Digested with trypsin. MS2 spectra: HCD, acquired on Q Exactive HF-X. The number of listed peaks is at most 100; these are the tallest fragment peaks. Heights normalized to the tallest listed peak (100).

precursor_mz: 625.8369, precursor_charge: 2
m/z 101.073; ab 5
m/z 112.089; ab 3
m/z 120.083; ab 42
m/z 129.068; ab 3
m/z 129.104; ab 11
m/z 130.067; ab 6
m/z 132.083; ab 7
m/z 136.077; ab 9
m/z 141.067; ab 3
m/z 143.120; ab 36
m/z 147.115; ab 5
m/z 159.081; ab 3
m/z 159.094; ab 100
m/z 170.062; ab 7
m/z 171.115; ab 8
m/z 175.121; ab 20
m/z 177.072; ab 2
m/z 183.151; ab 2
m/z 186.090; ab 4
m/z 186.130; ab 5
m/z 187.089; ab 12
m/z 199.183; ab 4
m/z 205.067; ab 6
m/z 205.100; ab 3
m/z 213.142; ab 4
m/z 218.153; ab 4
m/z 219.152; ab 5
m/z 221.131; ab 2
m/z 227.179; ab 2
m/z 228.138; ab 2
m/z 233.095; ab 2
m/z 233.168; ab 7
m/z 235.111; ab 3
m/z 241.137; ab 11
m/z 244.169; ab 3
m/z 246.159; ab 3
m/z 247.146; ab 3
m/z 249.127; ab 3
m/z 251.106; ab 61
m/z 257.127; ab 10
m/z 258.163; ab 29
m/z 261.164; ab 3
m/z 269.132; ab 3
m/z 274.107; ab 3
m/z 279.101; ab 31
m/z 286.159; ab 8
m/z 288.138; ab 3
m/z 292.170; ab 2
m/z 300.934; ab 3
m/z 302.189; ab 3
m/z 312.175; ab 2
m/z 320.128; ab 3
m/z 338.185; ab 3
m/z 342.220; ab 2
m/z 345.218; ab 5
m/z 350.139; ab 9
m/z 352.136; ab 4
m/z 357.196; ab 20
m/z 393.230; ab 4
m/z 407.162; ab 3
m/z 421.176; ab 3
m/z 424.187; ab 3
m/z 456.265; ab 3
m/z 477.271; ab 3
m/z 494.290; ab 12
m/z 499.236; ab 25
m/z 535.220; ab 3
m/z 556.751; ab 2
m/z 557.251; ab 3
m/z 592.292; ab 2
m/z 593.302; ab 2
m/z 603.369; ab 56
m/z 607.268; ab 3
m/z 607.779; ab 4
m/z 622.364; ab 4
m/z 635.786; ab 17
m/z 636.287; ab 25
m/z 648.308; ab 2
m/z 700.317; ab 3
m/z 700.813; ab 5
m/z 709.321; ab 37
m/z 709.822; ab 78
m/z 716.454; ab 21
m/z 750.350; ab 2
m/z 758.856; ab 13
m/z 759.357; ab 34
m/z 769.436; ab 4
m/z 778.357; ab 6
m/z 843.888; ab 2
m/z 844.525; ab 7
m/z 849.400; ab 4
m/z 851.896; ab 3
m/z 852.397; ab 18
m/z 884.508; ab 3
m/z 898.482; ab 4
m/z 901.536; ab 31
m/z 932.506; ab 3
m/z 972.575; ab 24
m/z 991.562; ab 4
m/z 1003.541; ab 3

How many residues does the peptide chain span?
Peptide length = 11 residues.

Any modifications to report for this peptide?
No, nothing to report.

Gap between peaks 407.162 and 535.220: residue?
The gap equals 128.058 and corresponds to glutamine (Q), which has a residue mass of 128.059.

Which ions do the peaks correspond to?
- y1 +R, 175.121
- y2 +A, 246.159
- y3 +F, 393.230
- y5 +PI, 603.369
- y5²⁺, 302.189
- y6 +L, 716.454
- y8 +GQ, 901.536
- y9 +A, 972.575
- b2 +DY, 279.101
- b3 +A, 350.139
- b4 +G, 407.162
- b5 +Q, 535.220
- b6 +L, 648.308
- y8-NH3, 884.508
- a2, 251.106
- int(AGQ), 257.127
- immonium Q, 101.073
- immonium R-NH3, 112.089
- immonium F, 120.083
- immonium Y, 136.077

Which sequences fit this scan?
DYAGQLPIFAR
Conf.: confident

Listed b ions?
b2, b3, b4, b5 and b6.